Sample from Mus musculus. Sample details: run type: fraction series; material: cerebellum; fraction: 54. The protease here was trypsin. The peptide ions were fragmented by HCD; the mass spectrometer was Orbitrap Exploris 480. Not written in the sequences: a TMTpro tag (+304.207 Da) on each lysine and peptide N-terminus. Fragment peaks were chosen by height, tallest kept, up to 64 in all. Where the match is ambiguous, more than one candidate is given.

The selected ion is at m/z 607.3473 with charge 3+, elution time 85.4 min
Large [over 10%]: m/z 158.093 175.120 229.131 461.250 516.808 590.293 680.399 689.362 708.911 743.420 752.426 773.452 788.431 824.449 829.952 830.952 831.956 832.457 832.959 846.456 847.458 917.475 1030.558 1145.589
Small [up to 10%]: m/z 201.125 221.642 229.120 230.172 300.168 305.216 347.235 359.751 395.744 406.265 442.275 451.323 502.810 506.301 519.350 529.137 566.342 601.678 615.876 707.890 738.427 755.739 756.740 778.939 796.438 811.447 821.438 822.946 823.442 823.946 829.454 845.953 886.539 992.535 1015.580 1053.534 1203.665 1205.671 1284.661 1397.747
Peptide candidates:
1. TIRDLEVVEGSAAR (0.99)
Modifications: only the fixed ones
Chemical formula: C71[13C]7H135N21[15N]2O26
Calculated mass: 1819.0124 Da
Mass error: +4.2 ppm
Fragment matches:
  175.120 y1
  461.250 y5
  590.293 y6
  689.362 y7
  788.431 y8
  917.475 y9
  1030.558 y10
  1145.589 y11
  707.890 y13^2
  406.265 b1
  519.350 b2
  395.744 b4^2
  516.808 b6^2
  566.342 b7^2
  615.876 b8^2
  680.399 b9^2
  708.911 b10^2
  752.426 b11^2
  158.093 y1-NH3
  229.131 y2-NH3
  300.168 y3-NH3
  1284.661 y12-NH3
  1397.747 y13-NH3
  773.452 b4-NH3
  886.539 b5-NH3
  1015.580 b6-NH3
  743.420 b11-H2O^2
  778.939 b12-H2O^2
  601.678 prec-NH3^3
  201.125 internal DL-CO
  229.120 internal DL
  305.216 cleaved tag